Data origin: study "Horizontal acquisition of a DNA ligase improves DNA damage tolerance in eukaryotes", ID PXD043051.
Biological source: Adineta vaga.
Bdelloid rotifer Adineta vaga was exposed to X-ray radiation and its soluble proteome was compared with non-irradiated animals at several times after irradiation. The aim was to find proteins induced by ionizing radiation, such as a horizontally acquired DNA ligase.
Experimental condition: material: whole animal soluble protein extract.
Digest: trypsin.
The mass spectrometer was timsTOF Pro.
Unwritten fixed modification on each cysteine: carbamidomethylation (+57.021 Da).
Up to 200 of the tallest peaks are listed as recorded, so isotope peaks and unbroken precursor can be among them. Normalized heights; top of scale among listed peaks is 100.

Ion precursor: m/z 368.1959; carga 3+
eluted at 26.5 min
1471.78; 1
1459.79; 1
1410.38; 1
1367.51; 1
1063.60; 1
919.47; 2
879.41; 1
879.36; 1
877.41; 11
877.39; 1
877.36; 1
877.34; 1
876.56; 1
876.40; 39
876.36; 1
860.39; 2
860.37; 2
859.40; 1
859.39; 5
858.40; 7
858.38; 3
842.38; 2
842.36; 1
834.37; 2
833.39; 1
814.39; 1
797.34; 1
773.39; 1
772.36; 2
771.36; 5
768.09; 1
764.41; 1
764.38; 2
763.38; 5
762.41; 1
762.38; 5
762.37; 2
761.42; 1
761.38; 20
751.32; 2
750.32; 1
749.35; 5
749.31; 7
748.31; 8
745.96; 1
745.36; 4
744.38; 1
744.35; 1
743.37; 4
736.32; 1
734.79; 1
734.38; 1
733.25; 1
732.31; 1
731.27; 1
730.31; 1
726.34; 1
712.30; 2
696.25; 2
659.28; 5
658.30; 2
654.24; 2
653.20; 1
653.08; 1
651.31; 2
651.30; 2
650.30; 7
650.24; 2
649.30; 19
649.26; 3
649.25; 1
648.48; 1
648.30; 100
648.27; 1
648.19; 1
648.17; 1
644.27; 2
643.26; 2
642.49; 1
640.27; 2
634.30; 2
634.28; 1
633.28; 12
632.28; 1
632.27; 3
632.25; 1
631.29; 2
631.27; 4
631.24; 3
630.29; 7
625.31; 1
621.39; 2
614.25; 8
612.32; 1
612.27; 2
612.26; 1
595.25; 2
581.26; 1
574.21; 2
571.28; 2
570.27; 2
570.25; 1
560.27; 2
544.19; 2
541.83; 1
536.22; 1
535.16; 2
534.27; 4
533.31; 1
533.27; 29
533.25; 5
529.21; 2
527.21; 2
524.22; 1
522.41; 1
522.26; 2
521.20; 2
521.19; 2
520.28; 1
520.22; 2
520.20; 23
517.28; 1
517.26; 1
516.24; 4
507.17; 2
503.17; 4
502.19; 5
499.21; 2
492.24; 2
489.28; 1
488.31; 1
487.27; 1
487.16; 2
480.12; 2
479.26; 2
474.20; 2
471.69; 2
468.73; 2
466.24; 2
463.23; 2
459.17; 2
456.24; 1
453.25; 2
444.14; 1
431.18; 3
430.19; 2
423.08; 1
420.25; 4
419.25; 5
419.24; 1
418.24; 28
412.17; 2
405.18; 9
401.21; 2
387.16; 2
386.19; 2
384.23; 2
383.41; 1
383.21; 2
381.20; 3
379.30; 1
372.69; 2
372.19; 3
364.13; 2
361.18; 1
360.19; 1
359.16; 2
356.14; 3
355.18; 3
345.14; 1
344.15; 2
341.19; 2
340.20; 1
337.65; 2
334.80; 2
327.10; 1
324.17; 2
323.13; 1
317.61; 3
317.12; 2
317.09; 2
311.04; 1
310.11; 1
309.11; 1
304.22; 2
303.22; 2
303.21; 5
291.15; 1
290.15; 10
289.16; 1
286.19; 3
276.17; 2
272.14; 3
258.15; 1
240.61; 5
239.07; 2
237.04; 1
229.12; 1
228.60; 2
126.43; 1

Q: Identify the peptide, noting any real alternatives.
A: LLDIDDDRK (0.99)

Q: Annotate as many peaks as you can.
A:
internal-LD: 229.12
internal-DR: 272.14
y2-NH3: 286.19
y2: 303.21
y2 13C: 304.22
internal-DID: 344.15
y6-H2O 2+: 372.19
y6-H2O 2+ 13C: 372.69
y6 2+: 381.20
y3-NH3: 401.21
y3: 418.24
y7-NH3 2+: 430.19
internal-DIDD: 459.17
internal-DDDR: 502.19
y4-NH3: 516.24
y4: 533.27
y4 13C: 534.27
y5-H2O: 630.29
y5-NH3: 631.27
y5-H2O 13C: 631.29
y5-NH3 13C: 632.27
y5: 648.30
y6-H2O: 743.37
y6-NH3: 744.35
y6-H2O 13C: 744.38
y6: 761.38
y6 13C: 762.38
y6 13C2: 763.38
y7-H2O: 858.40
y7-NH3: 859.39
y7-H2O 13C: 859.40
y7-NH3 13C: 860.39
y7: 876.40

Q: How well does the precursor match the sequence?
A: From the calculated m/z, 368.1961, an error of -0.7 ppm follows.

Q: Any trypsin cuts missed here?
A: n = 1; after R8.

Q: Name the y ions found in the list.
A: y2, y3, y4, y5, y6 and y7.